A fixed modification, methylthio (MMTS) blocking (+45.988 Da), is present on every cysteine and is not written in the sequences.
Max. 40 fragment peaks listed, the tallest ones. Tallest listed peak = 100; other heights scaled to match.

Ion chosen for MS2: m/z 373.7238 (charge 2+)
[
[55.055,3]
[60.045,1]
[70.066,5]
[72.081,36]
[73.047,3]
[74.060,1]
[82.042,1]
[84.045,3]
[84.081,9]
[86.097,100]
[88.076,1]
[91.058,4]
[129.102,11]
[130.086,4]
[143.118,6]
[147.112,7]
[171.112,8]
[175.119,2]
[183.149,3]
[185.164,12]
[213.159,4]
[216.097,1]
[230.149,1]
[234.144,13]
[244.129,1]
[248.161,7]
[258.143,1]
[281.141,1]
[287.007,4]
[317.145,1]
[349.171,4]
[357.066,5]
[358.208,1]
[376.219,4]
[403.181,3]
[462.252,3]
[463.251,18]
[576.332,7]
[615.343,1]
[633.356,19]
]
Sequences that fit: {"LGISGATK": "almost certain"}
Calculated monoisotopic mass: 745.4334 Da
Precursor error: -0.5 ppm
Intensity explained: 65%
Protein: Elongator complex protein 2 (ELP2, P42935)
Observed mass: 745.433 Da
Order taken from the database: G5-A6
Marked peaks:
- 147.112: y1
- 248.161: y2
- 376.219: y4
- 463.251: y5
- 576.332: y6
- 633.356: y7
- 171.112: b2
- 129.102: y1-H2O
- 130.086: y1-NH3
- 230.149: y2-H2O
- 358.208: y4-H2O
- 615.343: y7-H2O
- 143.118: a2
- 216.097: internal SGA
- 258.143: internal GIS
- 317.145: internal SGAT
- 60.045: S immonium
- 74.060: T immonium
- 84.081: K-NH3 immonium
- 86.097: L/I immonium

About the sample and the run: The sample originates from Saccharomyces cerevisiae. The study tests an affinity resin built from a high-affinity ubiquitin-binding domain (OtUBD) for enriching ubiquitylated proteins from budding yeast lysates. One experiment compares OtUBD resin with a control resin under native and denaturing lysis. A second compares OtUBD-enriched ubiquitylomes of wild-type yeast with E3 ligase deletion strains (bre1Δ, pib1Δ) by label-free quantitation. Experimental condition: material: whole cell lysate, affinity pulldown eluate; medium: YPD; time: mid-exponential phase. Protease for the digest: trypsin. The instrument was Q Exactive.